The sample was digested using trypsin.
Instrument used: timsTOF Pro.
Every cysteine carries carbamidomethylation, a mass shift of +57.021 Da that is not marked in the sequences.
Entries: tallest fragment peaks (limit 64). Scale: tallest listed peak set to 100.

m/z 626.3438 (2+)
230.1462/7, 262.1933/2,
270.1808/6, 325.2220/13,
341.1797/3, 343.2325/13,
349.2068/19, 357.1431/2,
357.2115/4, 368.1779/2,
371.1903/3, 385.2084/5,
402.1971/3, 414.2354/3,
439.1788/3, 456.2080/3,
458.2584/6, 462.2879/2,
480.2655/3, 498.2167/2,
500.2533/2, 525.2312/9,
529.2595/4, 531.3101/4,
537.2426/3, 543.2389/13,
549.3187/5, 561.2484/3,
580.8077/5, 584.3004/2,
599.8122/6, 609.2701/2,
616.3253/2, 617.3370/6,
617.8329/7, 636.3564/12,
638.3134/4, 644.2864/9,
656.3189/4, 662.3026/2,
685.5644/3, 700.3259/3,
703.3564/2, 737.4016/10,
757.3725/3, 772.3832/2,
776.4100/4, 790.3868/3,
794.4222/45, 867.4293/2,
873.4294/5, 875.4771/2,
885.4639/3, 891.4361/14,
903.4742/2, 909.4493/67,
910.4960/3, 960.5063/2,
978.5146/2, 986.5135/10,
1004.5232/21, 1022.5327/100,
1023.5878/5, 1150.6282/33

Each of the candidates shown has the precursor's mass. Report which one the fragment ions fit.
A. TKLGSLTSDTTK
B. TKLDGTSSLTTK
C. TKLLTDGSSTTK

Option B: TKLDGTSSLTTK. Series b and y, matched ions: 8 for A, 17 for B and 8 for C.

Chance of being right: 99%
Fragment ions:
  349.21 y3
  462.29 y4
  549.32 y5
  636.36 y6
  737.40 y7
  794.42 y8
  909.45 y9
  1022.53 y10
  1150.63 y11
  230.15 b2
  343.23 b3
  458.26 b4
  616.33 b6
  703.36 b7
  790.39 b8
  903.47 b9
  1004.52 b10
  531.31 y5-H2O
  776.41 y8-H2O
  891.44 y9-H2O
  325.22 b3-H2O
  772.38 b8-H2O
  885.46 b9-H2O
  986.51 b10-H2O
  875.48 a9
  617.34 precursor-H2O++
  617.83 precursor-NH3++
  357.21 internal KLD
  414.24 internal KLDG